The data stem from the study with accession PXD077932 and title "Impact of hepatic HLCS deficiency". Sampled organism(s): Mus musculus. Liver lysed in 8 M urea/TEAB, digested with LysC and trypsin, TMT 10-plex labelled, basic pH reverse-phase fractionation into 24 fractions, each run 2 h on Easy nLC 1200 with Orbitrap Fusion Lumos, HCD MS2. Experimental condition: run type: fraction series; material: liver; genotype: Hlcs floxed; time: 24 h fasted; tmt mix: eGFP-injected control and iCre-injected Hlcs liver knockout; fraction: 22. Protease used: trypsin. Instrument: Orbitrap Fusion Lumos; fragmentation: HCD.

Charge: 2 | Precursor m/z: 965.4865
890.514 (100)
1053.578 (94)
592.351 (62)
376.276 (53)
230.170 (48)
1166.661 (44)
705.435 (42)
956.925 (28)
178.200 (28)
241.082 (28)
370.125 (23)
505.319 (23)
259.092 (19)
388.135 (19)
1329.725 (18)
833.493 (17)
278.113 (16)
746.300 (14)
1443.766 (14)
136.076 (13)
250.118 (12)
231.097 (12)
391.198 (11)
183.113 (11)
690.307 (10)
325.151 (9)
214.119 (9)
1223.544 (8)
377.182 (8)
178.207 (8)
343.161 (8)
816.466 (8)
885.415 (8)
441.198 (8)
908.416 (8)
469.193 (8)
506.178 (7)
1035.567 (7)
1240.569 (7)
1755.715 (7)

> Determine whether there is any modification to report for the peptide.
Yes, a TMT 6/10/11-plex tag on K14.

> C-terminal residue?
K, that is, lysine.

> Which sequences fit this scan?
EEEVNYLYGQLSEK(+229.16)
Assignment confidence: confident, 99%

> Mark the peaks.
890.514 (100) [y(6)]
1053.578 (94) [y(7)]
592.351 (62) [y(3)]
376.276 (53) [y(1)]
230.170 (48) [whole tag]
1166.661 (44) [y(8)]
705.435 (42) [y(4)]
956.925 (28) [?]
178.200 (28) [?]
241.082 (28) [b(2)-H2O]
370.125 (23) [b(3)-H2O]
505.319 (23) [y(2)]
259.092 (19) [b(2)]
388.135 (19) [b(3)]
1329.725 (18) [y(9)]
833.493 (17) [y(5)]
278.113 (16) [internal-NY]
746.300 (14) [b(6)-H2O]
1443.766 (14) [y(10)]
136.076 (13) [Imm-Y]
250.118 (12) [internal-NY-CO]
231.097 (12) [a(2)]
391.198 (11) [internal-NYL]
183.113 (11) [?]
690.307 (10) [?]
325.151 (9) [internal-EVN-H2O]
214.119 (9) [internal-VN]
1223.544 (8) [?]
377.182 (8) [internal-VNY]
178.207 (8) [?]
343.161 (8) [internal-EVN]
816.466 (8) [y(5)-NH3]
885.415 (8) [?]
441.198 (8) [?]
908.416 (8) [?]
469.193 (8) [b(4)-H2O]
506.178 (7) [?]
1035.567 (7) [y(7)-H2O]
1240.569 (7) [?]
1755.715 (7) [?]

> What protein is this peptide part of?
Golgb1 protein (Golgb1, B2RWW2), residues 1394 to 1407.

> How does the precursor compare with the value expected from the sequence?
Computed m/z 965.4858, giving +0.7 ppm error.